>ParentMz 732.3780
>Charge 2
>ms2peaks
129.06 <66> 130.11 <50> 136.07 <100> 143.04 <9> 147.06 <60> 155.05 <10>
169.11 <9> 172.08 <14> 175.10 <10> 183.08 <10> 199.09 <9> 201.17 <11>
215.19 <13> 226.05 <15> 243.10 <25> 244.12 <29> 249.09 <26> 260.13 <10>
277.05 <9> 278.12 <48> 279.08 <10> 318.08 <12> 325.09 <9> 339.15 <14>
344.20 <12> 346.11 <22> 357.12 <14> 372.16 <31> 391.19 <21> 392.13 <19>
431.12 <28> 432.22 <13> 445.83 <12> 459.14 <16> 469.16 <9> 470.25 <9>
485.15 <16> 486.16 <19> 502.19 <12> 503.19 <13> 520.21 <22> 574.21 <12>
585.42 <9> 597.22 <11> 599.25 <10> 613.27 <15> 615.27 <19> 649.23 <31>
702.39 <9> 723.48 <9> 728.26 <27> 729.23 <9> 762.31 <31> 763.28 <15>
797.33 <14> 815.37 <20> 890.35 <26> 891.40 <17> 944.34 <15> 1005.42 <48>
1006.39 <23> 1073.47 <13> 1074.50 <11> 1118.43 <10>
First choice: (-nh3)-QAYIDKLEELMK
Estimated probability: 99%
Mods: ammonia loss on the N-terminus; Chemical formula: C66H106N14O21S; Theoretical neutral mass: 1462.7378 Da; Intensity explained: 60%; Neutral mass: 1462.741 Da; Residues whose order the peaks leave open: Q1-A2
Annotation: y1-H2O 129.06; Imm-Y 136.07; y1 147.06; a2 155.05; b2 183.08; y2-H2O 260.13; y2 278.12; a3 318.08; b3 346.11; y3 391.19; a4 431.12; y7^2 445.83; b4 459.14; y4-H2O 502.19; y4-NH3 or y8^2 503.19; y4 520.21; b5 574.21; y5 649.23; b6 702.39; p-H2O^2 723.48; y6 762.31; y6 isotope 763.28; b7-H2O 797.33; b7 815.37; y7 890.35; y7 isotope 891.40; b8 944.34; y8 1005.42; y8 isotope 1006.39; b9 1073.47; b9 isotope 1074.50; y9 1118.43

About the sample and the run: The sample was prepared from Rattus norvegicus. Conditions of this sample: strain: Sprague Dawley; material: ventral tegmental area tissue; extract: RIPA lysate, SDS-PAGE in-gel trypsin digest. The instrument in this experiment was Orbitrap Fusion Lumos. Fragment tolerance: 0.5 m/z.